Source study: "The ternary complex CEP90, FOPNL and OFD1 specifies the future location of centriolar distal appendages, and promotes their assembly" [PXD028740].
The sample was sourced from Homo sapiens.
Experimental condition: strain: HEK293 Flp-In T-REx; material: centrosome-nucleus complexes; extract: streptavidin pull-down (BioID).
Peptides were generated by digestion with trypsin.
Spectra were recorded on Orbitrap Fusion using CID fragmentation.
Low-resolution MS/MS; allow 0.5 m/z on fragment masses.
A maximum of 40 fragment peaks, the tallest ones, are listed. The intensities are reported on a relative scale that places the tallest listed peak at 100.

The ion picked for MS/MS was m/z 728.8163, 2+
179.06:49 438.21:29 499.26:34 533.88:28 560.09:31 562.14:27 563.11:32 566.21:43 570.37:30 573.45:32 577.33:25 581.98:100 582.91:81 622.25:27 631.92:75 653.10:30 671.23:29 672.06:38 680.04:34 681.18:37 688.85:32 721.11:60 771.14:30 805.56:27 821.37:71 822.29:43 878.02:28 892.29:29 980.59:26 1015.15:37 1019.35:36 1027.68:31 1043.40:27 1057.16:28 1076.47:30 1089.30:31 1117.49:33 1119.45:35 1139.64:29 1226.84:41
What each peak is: 179.06 = y1, 438.21 = y4, 566.21 = y5, 562.14 = b5, 1019.35 = b9
Suggested sequence: LTAEFEEAQTSAC(+57.02)
Match probability: 0.60